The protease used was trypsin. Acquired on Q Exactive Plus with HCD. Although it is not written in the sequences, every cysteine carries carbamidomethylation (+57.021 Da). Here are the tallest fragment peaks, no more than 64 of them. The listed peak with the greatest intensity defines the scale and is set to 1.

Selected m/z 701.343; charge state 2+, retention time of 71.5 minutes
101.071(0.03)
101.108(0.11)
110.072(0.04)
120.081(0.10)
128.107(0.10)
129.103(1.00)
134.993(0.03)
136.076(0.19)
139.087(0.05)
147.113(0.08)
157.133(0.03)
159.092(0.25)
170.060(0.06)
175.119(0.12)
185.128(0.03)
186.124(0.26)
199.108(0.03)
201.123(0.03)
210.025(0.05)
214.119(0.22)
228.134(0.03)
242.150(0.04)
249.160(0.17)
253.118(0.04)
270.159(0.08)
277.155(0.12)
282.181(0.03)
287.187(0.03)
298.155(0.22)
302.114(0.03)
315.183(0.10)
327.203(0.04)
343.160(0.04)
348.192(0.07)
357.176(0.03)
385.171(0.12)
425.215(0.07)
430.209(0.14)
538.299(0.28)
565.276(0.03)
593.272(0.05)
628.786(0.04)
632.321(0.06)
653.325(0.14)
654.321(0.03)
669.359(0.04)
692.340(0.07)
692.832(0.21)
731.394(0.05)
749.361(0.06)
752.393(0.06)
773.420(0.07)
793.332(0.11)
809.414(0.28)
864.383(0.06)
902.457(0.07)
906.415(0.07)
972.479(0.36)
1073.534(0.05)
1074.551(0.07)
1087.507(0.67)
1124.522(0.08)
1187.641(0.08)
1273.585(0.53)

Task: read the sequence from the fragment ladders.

The neutral mass calculated from the precursor m/z 701.343 and charge 2+ is 1400.671 Da.

From the C-terminus, the y series, with water plus one proton (19.018) as its origin:
y1 175.119: +156.101 = R
y3 425.215: +250.096 = possibly S + Y (order not shown)
y4 538.299: +113.084 = L/I
y5 653.325: +115.026 = D
y6 752.393: +99.068 = V
y7 809.414: +57.021 = G
y8 972.479: +163.065 = Y
y9 1087.507: +115.028 = D
y10 1273.585: +186.078 = W
What remains between the final y ion and the whole peptide (MH+)? 128.09 = K

b series | from N-terminus | start H+ (1.007):
b2 315.183: +314.176 = possibly K + W (order not shown)
b3 430.209: +115.026 = D
b4 593.272: +163.063 = Y
b(n) 749.361: +156.089 = possibly R, or G + V (order not shown)
b(n) 864.383: +115.022 = D

Sequence with mass gaps: KWDYGVDL[250.096]R. L = Leu or Ile.

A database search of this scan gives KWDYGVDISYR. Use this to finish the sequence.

250.096: SY, 250.095 by calculation
Peptide mass: 1400.672 Da (calculated).

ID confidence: 0.99
Annotation:
- a1, 101.108
- imm. Y, 136.076
- imm. W, 159.092
- y1, 175.119
- int(IS), 201.123
- a2, 287.187
- b2-NH3, 298.155
- int(WD), 302.114
- b2, 315.183
- y3, 425.215
- b3, 430.209
- y4, 538.299
- a4, 565.276
- b4, 593.272
- y10-NH3++, 628.786
- y5, 653.325
- p-H2O++, 692.340
- p-NH3++, 692.832
- b6, 749.361
- y6, 752.393
- y7, 809.414
- b7, 864.383
- y8, 972.479
- y9, 1087.507
- y10, 1273.585